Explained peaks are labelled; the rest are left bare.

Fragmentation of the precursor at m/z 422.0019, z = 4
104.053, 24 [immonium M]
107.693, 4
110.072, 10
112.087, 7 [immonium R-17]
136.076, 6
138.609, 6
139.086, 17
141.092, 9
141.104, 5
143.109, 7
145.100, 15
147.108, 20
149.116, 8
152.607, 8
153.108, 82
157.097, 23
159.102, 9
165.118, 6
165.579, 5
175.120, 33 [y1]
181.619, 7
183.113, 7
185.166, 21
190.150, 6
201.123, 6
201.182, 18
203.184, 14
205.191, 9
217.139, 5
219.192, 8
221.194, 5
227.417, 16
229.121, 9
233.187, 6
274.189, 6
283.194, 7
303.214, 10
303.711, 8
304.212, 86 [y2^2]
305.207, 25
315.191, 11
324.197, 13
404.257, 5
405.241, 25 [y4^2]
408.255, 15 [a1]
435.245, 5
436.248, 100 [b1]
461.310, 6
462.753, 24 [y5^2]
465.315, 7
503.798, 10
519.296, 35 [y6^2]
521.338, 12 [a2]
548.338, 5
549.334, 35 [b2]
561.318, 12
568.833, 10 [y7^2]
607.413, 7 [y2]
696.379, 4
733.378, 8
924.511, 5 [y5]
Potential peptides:
  [+304.2054]-MLVLDSDK[+304.2054]R, probability 0.99
Modifications: an iTRAQ 8-plex tag on the N-terminus and an iTRAQ 8-plex tag on K8 | Mass error: -1.1 ppm | Bond coverage: 7 of 8 | Observed mass: 1683.978 Da | Stretches of unproven order: S6-D7

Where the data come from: Sample from Capra hircus. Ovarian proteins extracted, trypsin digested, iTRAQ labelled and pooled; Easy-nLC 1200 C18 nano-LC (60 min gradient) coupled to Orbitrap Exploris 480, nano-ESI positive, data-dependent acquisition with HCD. Sample conditions: strain: Anhui white goat; material: ovary; itraq mix: prepubertal and pubertal ovaries. Enzyme used for proteolysis: trypsin.